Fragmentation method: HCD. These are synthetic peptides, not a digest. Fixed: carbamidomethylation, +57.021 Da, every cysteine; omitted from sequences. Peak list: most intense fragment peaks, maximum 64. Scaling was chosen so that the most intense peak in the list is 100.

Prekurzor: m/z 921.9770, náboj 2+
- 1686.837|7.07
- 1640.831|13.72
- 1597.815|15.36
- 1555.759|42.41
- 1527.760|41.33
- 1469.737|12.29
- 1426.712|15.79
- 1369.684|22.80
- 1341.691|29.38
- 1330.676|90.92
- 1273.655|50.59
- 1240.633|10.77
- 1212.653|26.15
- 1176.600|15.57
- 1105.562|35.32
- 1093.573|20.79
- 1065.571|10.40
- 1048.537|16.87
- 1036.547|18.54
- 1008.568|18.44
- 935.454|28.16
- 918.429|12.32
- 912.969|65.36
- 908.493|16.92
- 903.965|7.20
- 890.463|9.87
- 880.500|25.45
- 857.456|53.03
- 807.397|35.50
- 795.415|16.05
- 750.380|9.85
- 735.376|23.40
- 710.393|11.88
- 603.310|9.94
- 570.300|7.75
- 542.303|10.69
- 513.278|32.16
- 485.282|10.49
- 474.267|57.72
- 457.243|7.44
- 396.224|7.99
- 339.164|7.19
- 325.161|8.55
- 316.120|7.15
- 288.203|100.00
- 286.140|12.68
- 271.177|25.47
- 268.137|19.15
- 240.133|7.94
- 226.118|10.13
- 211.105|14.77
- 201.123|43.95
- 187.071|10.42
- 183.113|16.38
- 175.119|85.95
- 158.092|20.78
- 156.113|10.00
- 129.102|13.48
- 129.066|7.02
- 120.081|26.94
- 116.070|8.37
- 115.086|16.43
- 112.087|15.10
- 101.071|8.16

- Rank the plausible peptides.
  1) EVGARGPAGLQGFEGELR (confident)

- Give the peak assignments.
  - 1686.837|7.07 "?"
- 1640.831|13.72 "?"
- 1597.815|15.36 "y16-NH3"
- 1555.759|42.41 "b16"
- 1527.760|41.33 "a16"
- 1469.737|12.29 "y14-NH3"
- 1426.712|15.79 "b15"
- 1369.684|22.80 "b14"
- 1341.691|29.38 "a14"
- 1330.676|90.92 "y13"
- 1273.655|50.59 "y12"
- 1240.633|10.77 "b13"
- 1212.653|26.15 "a13"
- 1176.600|15.57 "y11"
- 1105.562|35.32 "y10"
- 1093.573|20.79 "b12"
- 1065.571|10.40 "?"
- 1048.537|16.87 "y9"
- 1036.547|18.54 "b11"
- 1008.568|18.44 "?"
- 935.454|28.16 "y8"
- 918.429|12.32 "y8-NH3"
- 912.969|65.36 "p-H2O++"
- 908.493|16.92 "b10"
- 903.965|7.20 "?"
- 890.463|9.87 "?"
- 880.500|25.45 "a10"
- 857.456|53.03 "y17++"
- 807.397|35.50 "y7"
- 795.415|16.05 "b9"
- 750.380|9.85 "y6"
- 735.376|23.40 "y14-NH3++"
- 710.393|11.88 "?"
- 603.310|9.94 "y5"
- 570.300|7.75 "b6"
- 542.303|10.69 "a6"
- 513.278|32.16 "b5"
- 485.282|10.49 "a5"
- 474.267|57.72 "y4"
- 457.243|7.44 "y4-NH3"
- 396.224|7.99 "?"
- 339.164|7.19 "b4-H2O"
- 325.161|8.55 "?"
- 316.120|7.15 "?"
- 288.203|100.00 "y2"
- 286.140|12.68 "b3"
- 271.177|25.47 "y2-NH3"
- 268.137|19.15 "?"
- 240.133|7.94 "?"
- 226.118|10.13 "int GPA"
- 211.105|14.77 "b2-H2O"
- 201.123|43.95 "a2"
- 187.071|10.42 "int EG"
- 183.113|16.38 "?"
- 175.119|85.95 "y1"
- 158.092|20.78 "y1-NH3"
- 156.113|10.00 "?"
- 129.102|13.48 "?"
- 129.066|7.02 "int GA"
- 120.081|26.94 "imm F"
- 116.070|8.37 "?"
- 115.086|16.43 "?"
- 112.087|15.10 "imm R-NH3"
- 101.071|8.16 "imm Q"

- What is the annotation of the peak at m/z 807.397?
  Peak at m/z 807.397, assigned y7: the last 7 residues (GFEGELR), charge 1+.